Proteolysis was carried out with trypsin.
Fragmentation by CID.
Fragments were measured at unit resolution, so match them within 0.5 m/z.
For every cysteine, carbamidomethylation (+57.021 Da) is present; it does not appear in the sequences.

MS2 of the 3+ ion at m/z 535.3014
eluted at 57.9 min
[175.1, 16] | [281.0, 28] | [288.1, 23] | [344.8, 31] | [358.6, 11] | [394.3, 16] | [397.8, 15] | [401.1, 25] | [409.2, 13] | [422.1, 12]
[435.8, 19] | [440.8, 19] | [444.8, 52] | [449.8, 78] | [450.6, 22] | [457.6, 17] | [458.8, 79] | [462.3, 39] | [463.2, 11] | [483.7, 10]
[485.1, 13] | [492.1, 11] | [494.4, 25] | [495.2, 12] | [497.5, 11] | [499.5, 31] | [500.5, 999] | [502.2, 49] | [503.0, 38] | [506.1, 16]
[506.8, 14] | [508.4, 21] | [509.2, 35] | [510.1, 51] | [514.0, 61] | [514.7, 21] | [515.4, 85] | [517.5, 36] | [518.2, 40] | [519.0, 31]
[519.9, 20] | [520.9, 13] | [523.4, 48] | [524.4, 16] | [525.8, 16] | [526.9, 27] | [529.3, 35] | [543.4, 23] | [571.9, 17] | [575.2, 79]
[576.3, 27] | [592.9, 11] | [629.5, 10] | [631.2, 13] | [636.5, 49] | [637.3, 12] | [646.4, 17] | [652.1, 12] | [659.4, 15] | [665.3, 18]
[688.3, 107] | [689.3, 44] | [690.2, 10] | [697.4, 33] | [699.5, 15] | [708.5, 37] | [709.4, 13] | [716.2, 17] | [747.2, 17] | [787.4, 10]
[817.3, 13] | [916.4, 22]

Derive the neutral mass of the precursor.
1602.882 Da, the result of (m/z minus 1.00728) times 3.

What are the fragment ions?
500.5 → y9-H2O++
688.3 → y6
515.4 → b9++
575.2 → y5
458.8 → b8++
444.8 → y8++
689.3 → y6 isotope
462.3 → y4
708.5 → y12++
509.2 → y9++
576.3 → y5 isotope
288.1 → y5++
916.4 → b8
463.2 → y4 isotope

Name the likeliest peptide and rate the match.
TSERLETVILDVTK
Probability: 99%

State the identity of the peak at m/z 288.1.
The m/z 288.1 peak is y5++, meaning the last 5 residues (LDVTK), charge 2+.

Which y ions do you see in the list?
y4, y5, y6, y8, y9 and y12.

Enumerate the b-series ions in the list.
b8 and b9.